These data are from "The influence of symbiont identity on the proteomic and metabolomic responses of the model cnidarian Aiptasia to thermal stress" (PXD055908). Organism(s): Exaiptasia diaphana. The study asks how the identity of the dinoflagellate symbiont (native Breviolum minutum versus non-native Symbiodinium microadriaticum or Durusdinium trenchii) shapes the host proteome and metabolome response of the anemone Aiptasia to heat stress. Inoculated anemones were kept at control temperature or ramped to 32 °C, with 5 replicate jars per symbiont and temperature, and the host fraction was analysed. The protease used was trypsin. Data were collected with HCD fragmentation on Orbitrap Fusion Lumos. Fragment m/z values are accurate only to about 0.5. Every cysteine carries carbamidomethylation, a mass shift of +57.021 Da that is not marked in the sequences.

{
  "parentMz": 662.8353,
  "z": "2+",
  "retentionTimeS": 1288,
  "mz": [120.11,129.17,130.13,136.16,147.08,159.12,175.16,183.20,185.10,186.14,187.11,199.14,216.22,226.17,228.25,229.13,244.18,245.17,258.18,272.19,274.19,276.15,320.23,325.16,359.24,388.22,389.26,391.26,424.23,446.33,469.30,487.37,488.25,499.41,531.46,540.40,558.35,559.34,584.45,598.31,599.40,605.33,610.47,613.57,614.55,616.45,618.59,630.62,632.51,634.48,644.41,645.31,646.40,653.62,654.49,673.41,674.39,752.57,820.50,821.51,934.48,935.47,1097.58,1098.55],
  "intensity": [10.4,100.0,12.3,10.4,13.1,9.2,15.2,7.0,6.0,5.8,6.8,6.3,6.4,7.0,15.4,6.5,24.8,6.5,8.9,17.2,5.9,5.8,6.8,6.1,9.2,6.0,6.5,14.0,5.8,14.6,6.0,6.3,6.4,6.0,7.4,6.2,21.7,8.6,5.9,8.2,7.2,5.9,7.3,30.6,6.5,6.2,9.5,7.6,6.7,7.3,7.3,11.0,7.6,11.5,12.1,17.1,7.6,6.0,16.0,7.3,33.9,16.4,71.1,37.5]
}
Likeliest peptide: VKYNFDAQSPR
Chance of being right: 0.99
Next best: none in contention
Modified residues: none; Elemental formula: C59H89N17O18; Bond coverage: 9 of 10; Order not shown by the fragments: A7-Q8
Peak labels:
120.11 F immonium
136.16 Y immonium
175.16 y1
228.25 b2
272.19 y2
359.24 y3
391.26 b3
469.30 y4-H2O
488.25 b4-NH3
558.35 y5
559.34 y5 isotope
613.57 y10²⁺
634.48 b5-H2O
673.41 y6
674.39 y6 isotope
820.50 y7
934.48 y8
935.47 y8 isotope
1097.58 y9
1098.55 y9 isotope